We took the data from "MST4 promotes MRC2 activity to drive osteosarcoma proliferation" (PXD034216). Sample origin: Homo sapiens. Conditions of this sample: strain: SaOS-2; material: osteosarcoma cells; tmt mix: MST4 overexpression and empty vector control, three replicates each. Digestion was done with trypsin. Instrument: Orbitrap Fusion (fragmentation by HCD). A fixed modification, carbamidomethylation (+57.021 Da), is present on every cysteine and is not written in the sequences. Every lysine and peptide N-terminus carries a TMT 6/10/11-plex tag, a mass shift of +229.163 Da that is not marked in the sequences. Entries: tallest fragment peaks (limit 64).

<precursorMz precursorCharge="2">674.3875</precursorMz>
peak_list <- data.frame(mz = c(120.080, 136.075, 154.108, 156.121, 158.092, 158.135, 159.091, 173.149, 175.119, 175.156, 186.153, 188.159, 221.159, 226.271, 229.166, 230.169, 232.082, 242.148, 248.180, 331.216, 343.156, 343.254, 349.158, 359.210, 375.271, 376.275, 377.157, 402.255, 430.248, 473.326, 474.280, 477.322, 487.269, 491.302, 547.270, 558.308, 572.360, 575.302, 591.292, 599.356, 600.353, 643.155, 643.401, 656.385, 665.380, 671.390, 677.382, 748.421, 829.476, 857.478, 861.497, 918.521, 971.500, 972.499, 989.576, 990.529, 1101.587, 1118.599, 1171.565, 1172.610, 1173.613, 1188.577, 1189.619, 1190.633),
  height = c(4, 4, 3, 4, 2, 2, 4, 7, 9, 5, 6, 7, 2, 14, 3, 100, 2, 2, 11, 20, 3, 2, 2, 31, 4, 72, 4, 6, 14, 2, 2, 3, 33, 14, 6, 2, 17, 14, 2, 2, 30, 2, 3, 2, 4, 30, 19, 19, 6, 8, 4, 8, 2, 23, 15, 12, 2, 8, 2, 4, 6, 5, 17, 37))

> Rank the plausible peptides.
* EAGIAWDK - very high, 99%

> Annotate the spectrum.
whole tag 230.169; y1 376.275; b3 487.269; b1 359.210; b4 600.353; b5 671.390; b7 972.499; a1 331.216; y4 748.421; y3 677.382; a4 572.360; y7 989.576; b2 430.248; y2 491.302; y6 918.521; b6 857.478; a2 402.255; a6 829.476; y5 861.497; immonium W 159.091; precursor-H2O^2 665.380; internal-AGI 242.148; y2-NH3 474.280

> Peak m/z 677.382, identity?
Ion y3 is the peak at m/z 677.382: the last 3 residues (WDK), charge 1+.

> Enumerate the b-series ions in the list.
b1, b2, b3, b4, b5, b6 and b7.